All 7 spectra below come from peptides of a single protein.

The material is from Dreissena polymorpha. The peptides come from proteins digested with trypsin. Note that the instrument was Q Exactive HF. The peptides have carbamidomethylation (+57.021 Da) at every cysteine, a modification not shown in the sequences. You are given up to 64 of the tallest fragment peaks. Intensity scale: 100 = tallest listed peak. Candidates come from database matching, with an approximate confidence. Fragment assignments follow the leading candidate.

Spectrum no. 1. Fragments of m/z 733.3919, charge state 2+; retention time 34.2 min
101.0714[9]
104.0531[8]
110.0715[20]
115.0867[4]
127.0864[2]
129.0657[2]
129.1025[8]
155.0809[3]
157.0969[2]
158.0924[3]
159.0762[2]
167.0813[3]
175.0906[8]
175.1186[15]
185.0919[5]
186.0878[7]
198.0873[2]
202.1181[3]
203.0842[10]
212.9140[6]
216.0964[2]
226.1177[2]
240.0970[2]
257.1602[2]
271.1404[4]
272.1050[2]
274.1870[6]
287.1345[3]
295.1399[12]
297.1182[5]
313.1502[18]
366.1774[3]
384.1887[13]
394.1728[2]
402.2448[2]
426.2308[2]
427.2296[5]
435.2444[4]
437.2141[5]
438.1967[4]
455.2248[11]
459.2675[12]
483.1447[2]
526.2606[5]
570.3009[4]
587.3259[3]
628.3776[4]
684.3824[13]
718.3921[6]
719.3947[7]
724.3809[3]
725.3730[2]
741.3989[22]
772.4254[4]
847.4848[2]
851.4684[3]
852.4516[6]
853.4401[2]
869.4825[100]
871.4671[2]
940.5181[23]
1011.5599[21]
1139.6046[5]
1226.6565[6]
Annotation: immonium Q = 101.0714, a2 = 115.0867, internal PG-28 = 127.0864, internal PG = 155.0809, internal PS-28 = 157.0969, y1-17 = 158.0924, internal PS-18 = 167.0813, y1 = 175.1186, internal PS = 185.0919, internal SQ-18 = 198.0873, internal SQ = 216.0964, internal APG = 226.1177, y2-17 = 257.1602, internal QAA = 271.1404, y2 = 274.1870, internal SQA = 287.1345, internal PSQ-18 = 295.1399, internal PSQ = 313.1502, internal APSQ = 384.1887, a5 = 427.2296, y9^2 = 435.2444, b5-18 = 437.2141, b5-17 = 438.1967, b5 = 455.2248, b6 = 526.2606, y6 = 628.3776, precursor-18^2 = 724.3809, y8 = 772.4254, y9-18 = 851.4684, y9-17 = 852.4516, y9 = 869.4825, y10 = 940.5181, y11 = 1011.5599, y12 = 1139.6046, y13 = 1226.6565
Candidate peptides:
  AAPSQAAPGSGPVTVR | 99%
Probable second peptide in the scan: MAM(ox)SADMAGGSGGGQQGPQGQVR, 3+, precursor 731.98. Ions: b2 = 203.0842, y3 = 402.2448, y4 = 459.2675, y5 = 587.3259, y6 = 684.3824, y7 = 741.3989

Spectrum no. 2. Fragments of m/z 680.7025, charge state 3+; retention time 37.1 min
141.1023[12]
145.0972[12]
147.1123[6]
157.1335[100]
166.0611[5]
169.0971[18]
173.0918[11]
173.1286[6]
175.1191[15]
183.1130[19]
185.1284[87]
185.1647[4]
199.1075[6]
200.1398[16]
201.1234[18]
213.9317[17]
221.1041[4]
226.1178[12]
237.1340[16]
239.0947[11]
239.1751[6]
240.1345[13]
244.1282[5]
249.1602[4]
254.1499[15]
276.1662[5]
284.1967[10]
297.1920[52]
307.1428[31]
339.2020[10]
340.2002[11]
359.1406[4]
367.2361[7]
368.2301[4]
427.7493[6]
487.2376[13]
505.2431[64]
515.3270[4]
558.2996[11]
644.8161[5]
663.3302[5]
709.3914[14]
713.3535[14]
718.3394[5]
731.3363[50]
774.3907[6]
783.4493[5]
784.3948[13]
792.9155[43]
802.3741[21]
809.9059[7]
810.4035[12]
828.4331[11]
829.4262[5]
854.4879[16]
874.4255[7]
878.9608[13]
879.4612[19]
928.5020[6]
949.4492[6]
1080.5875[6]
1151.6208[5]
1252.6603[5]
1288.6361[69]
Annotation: internal AP-28 = 141.1023, internal TA-28 = 145.0972, y1 = 147.1123, a2 = 157.1335, internal AP = 169.0971, internal TA = 173.0918, internal VT-28 = 173.1286, internal VT-18 = 183.1130, b2 = 185.1284, internal PT = 199.1075, internal AK = 200.1398, internal VT = 201.1234, internal APA = 240.1345, b3 = 284.1967, internal PAK = 297.1920, y2 = 307.1428, internal KPN = 340.2002, internal PTC = 359.1406, b4-18 = 367.2361, b8-17^2 = 368.2301, y4-18 = 487.2376, y4 = 505.2431, internal PNKFA = 558.2996, y11^2 = 644.8161, y6 = 731.3363, y14-17^2 = 784.3948, y14^2 = 792.9155, y7 = 802.3741, y15^2 = 828.4331, y16^2 = 878.9608, y16^2 isotope = 879.4612, y17^2 = 928.5020, y8 = 949.4492, y11 = 1288.6361
Candidate peptides:
  ALVTAPAKPNKFAPEPTCK | 99%

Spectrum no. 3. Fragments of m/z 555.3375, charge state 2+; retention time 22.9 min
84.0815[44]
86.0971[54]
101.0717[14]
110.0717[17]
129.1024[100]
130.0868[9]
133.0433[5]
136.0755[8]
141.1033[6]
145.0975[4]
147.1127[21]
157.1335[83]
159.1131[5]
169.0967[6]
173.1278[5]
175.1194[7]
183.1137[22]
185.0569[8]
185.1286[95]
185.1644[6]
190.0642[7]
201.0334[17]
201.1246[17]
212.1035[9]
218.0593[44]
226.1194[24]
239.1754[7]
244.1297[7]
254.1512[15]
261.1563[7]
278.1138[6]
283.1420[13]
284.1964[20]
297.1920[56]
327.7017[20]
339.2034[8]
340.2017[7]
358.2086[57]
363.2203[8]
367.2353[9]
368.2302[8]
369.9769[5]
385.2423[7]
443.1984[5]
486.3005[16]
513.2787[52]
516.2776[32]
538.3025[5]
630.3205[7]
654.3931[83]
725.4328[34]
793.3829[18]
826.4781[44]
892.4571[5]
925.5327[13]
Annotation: immonium K-17 = 84.0815, immonium L/I = 86.0971, y1-18 = 129.1024, y1-17 = 130.0868, internal AP-28 = 141.1033, y1 = 147.1127, a2 = 157.1335, internal AP = 169.0967, internal VT-28 = 173.1278, internal VT-18 = 183.1137, b2 = 185.1286, internal VT = 201.1246, internal PN = 212.1035, y2-17 = 244.1297, y2 = 261.1563, b3 = 284.1964, internal PAK = 297.1920, y6^2 = 327.7017, y3 = 358.2086, y7^2 = 363.2203, b4-18 = 367.2353, b8-17^2 = 368.2302, b4 = 385.2423, y4 = 486.3005, y6 = 654.3931, y7 = 725.4328, y8 = 826.4781, y9 = 925.5327
Candidate peptides:
  ALVTAPAKPNK | 99%

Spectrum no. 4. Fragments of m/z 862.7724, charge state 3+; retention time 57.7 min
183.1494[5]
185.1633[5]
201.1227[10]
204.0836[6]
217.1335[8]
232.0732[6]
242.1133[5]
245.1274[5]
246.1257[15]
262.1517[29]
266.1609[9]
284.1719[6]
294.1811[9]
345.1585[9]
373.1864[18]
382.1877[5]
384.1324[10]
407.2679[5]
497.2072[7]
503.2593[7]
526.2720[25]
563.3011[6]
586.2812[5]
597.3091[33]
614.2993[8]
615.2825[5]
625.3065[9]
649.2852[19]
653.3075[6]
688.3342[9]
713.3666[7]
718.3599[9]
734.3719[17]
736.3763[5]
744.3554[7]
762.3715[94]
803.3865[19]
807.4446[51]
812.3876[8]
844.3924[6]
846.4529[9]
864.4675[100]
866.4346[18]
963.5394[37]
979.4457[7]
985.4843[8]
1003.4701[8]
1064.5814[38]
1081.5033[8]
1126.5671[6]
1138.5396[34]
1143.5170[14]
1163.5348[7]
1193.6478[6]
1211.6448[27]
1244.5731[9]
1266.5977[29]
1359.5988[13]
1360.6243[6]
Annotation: internal TV = 201.1227, internal PF-28 = 217.1335, internal PGS = 242.1133, internal PF = 245.1274, b2 = 266.1609, y2 = 284.1719, internal PFQ = 373.1864, internal MHI = 382.1877, internal DMH = 384.1324, y6 = 526.2720, y7 = 597.3091, b5 = 649.2852, b12^2 = 688.3342, a6 = 734.3719, b6-18 = 744.3554, b6 = 762.3715, b14-18^2 = 803.3865, y9 = 807.4446, b14^2 = 812.3876, y10 = 864.4675, y11 = 963.5394, b9 = 1003.4701, y12 = 1064.5814, y13-18 = 1193.6478, y13 = 1211.6448
Candidate peptides:
  HKDMHIPGSPFQFTVGPIAGGGAHK | 99%

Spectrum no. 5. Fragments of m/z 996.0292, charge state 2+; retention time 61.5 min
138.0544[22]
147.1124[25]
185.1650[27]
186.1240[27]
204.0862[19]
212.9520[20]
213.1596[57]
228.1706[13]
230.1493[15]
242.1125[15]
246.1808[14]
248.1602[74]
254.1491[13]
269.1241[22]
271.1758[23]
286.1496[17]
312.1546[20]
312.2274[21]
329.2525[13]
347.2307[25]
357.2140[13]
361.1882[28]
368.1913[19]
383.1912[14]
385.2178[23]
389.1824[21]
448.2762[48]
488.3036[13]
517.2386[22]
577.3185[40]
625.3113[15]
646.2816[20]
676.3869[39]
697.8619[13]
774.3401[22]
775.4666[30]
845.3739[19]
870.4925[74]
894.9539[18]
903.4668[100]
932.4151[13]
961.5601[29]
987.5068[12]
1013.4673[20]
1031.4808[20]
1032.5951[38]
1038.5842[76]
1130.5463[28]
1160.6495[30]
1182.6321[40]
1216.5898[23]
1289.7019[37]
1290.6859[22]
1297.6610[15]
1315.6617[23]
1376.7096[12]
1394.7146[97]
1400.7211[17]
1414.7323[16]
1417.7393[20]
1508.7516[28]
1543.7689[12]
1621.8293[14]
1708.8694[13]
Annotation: y1 = 147.1124, b2 = 186.1240, y2-18 = 230.1493, internal PSG = 242.1125, y2 = 248.1602, y3 = 347.2307, internal ASVV = 357.2140, internal PSGF = 389.1824, y4 = 448.2762, internal PSGFQ = 517.2386, y5 = 577.3185, internal PSGFQE = 646.2816, y6 = 676.3869, y7 = 775.4666, y17-17^2 = 894.9539, y17^2 = 903.4668, y9 = 961.5601, precursor-17^2 = 987.5068, b10-17 = 1013.4673, y10 = 1032.5951, y11 = 1160.6495, b12 = 1216.5898, y12 = 1289.7019, b13-18 = 1297.6610, b13 = 1315.6617, y13-17 = 1400.7211, b14 = 1414.7323, y13 = 1417.7393, b15 = 1543.7689, y15 = 1621.8293, y16 = 1708.8694
Candidate peptides:
  GKPSGFQEQASVVVETVTK | 99%

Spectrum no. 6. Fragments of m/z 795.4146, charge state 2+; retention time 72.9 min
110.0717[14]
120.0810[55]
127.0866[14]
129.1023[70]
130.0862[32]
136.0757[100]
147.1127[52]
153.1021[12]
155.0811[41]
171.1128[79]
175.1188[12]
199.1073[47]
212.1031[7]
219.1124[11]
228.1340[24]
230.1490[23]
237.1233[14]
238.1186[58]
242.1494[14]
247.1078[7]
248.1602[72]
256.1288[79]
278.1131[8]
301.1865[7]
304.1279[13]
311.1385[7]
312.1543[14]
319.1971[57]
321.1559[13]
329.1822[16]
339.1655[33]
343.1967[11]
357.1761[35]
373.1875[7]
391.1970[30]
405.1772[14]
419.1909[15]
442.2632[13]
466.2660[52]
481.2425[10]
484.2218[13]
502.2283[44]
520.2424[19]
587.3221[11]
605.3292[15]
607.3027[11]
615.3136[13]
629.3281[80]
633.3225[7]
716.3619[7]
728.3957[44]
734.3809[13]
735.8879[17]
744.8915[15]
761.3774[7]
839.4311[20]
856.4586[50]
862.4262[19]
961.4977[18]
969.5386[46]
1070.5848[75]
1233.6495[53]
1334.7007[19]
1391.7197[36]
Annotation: immonium F = 120.0810, internal PG-28 = 127.0866, y1-18 = 129.1023, y1-17 = 130.0862, immonium Y = 136.0757, y1 = 147.1127, internal PG = 155.0811, a2 = 171.1128, b2 = 199.1073, internal FA = 219.1124, a3 = 228.1340, y2-18 = 230.1490, b3-18 = 238.1186, internal IQ = 242.1494, y2 = 248.1602, b3 = 256.1288, y3-18 = 301.1865, internal YF = 311.1385, y3 = 319.1971, a4 = 329.1822, b4-18 = 339.1655, internal TIQ = 343.1967, b4 = 357.1761, internal QVY = 391.1970, internal PGTY = 419.1909, internal TIQV = 442.2632, y4 = 466.2660, internal VYFA = 481.2425, b5-18 = 502.2283, b5 = 520.2424, y5 = 629.3281, internal PGTYTI = 633.3225, b7-18 = 716.3619, y6 = 728.3957, y13-18^2 = 735.8879, y13^2 = 744.8915, y7-17 = 839.4311, y7 = 856.4586, b8 = 862.4262, b9 = 961.4977, y8 = 969.5386, y9 = 1070.5848, y10 = 1233.6495, y11 = 1334.7007, y12 = 1391.7197
Candidate peptides:
  TPGTYTIQVYFATK | 99%

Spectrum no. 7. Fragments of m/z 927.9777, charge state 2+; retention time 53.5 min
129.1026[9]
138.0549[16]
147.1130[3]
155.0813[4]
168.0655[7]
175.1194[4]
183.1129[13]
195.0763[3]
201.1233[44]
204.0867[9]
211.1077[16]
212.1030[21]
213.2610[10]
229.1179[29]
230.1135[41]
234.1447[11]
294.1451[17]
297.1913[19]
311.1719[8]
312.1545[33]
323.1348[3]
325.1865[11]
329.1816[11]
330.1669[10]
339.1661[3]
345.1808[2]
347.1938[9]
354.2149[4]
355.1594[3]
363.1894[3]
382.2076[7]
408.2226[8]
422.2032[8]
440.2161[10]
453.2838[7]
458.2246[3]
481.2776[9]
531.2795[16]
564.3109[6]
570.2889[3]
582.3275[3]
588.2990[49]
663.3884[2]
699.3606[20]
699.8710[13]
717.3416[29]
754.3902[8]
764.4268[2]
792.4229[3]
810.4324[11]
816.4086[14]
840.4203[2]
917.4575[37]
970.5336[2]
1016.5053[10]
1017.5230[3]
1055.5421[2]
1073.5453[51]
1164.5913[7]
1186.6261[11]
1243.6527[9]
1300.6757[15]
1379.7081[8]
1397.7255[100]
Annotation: y1-18 = 129.1026, y1 = 147.1130, internal PG = 155.0813, a2 = 201.1233, b2-18 = 211.1077, internal PGG = 212.1030, b2 = 229.1179, internal TQ = 230.1135, y2 = 234.1447, internal VTQ-18 = 311.1719, b3-18 = 312.1545, internal PGGI = 325.1865, internal VTQ = 329.1816, b3 = 330.1669, y3-18 = 345.1808, internal EGPA = 355.1594, y3 = 363.1894, internal PGGIG = 382.2076, b4-18 = 440.2161, b4 = 458.2246, internal PGGIGV = 481.2776, y5 = 531.2795, y6-18 = 570.2889, y6 = 588.2990, y15^2 = 699.3606, y7 = 717.3416, y16-18^2 = 754.3902, y8 = 816.4086, y9 = 917.4575, y11-18 = 1055.5421, y11 = 1073.5453, y12 = 1186.6261, y13 = 1243.6527, y14 = 1300.6757, y15-18 = 1379.7081, y15 = 1397.7255
Candidate peptides:
  EVTQPGGIGVTVEGPAESK | 99%

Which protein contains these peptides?
Uncharacterized protein (DPMN_118122, A0A9D4JN80).